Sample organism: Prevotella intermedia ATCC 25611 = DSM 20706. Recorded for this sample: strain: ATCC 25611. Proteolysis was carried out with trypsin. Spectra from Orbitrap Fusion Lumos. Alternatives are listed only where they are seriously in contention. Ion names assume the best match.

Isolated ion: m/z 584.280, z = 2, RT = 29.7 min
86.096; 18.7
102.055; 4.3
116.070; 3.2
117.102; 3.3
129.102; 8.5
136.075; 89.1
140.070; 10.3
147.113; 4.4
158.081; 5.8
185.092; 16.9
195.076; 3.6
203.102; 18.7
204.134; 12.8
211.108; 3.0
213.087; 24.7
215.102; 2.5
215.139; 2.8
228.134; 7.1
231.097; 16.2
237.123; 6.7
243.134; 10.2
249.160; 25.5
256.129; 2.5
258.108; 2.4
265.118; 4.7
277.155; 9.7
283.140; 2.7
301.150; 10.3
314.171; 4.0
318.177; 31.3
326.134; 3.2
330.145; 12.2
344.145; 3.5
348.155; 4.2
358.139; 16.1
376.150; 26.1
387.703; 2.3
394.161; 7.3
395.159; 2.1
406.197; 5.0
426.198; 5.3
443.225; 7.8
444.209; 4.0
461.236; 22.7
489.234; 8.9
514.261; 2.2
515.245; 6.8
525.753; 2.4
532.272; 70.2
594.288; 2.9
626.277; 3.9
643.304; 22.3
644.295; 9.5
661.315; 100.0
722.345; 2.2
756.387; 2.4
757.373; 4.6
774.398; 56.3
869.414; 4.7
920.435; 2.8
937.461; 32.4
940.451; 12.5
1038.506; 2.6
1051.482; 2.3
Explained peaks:
y6	661.315
imm(Y)	136.075
y5	532.272
y7	774.398
y8	937.461
y3	318.177
b3-H2O	376.150
internal-YL-CO	249.160
b2-H2O	213.087
y4	461.236
y6-H2O	643.304
a2	203.102
imm(L/I)	86.096
b2	231.097
y2	204.134
y3-NH3	301.150
internal-LE	243.134
internal-YL	277.155
b4-H2O	489.234
y1-H2O	129.102
y4-H2O	443.225
b3	394.161
y5-NH3	515.245
internal-TY-CO	237.123
internal-YLE	406.197
internal-TY	265.118
y7-NH3	757.373
y1	147.113
a1	102.055
y4-NH3	444.209
internal-LEA	314.171
internal-EAE[+14.0157]	344.145
internal-EAE[+14.0157]-H2O	326.134
internal-LE-CO	215.139
y8-NH3	920.435
y9	1038.506
internal-AE[+14.0157]	215.102
y7-H2O	756.387
internal-E[+14.0157]N	258.108
y7 2+	387.703
y5-H2O	514.261
ID: ETYLEAE[+14.0157]NGK, probability 0.90
Formula: C50H78N12O20; Intensity explained: 83%; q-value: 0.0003; Measured neutral mass: 1166.545 Da; Order not fixed by the main ion series: none